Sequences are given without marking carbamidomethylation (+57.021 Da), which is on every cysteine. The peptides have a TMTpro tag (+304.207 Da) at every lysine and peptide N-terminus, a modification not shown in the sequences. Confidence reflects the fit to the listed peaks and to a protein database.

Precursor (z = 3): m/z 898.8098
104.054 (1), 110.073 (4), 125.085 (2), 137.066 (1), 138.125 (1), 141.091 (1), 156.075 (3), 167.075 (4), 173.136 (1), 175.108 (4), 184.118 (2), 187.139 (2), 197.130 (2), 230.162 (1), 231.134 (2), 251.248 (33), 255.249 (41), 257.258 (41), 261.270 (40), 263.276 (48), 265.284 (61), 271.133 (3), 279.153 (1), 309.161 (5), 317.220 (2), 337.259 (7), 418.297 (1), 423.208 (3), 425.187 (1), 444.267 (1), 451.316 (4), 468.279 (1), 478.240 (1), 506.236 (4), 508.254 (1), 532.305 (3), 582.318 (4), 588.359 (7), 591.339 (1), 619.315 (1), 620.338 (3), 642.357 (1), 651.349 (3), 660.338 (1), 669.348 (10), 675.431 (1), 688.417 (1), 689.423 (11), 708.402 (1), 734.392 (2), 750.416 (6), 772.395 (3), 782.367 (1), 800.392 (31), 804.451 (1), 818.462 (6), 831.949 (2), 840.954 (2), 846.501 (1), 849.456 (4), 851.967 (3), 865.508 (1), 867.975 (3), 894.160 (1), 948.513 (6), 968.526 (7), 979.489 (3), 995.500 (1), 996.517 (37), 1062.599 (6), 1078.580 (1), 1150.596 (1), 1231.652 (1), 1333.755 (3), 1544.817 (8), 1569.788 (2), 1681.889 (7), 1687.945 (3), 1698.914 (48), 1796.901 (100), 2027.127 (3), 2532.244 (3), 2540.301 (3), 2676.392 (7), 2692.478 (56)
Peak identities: 104.05: immonium M; 110.07: immonium H; 451.32: y1; 468.28: b1; 582.32: b2; 651.35: b3-H2O; 669.35: b3; 689.42: y3; 772.40: a4; 782.37: b4-H2O; 800.39: b4; 818.46: y4; 840.95: y13-H2O²⁺; 979.49: b6-NH3; 996.52: b6; 1062.60: y6; 1150.60: b8; 1333.76: y9; 1544.82: y11; 1681.89: y13-NH3; 1698.91: y13
Peptide call: YNSMPVPGPNGTILMETHK, confident
Mods: only the fixed ones | Error: -3.4 ppm | Share of listed intensity explained: 26% | Bond coverage: 11 of 18 | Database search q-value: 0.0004 | Measured neutral mass: 2693.408 Da | Order not fixed by the main ion series: P5-V6, P7-G8, P9-N10, G11-I13, L14-M15, T17-H18

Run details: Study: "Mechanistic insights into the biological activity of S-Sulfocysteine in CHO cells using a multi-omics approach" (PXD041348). Organism(s): Cricetulus griseus. Digestion enzyme: trypsin. Instrument = timsTOF Pro.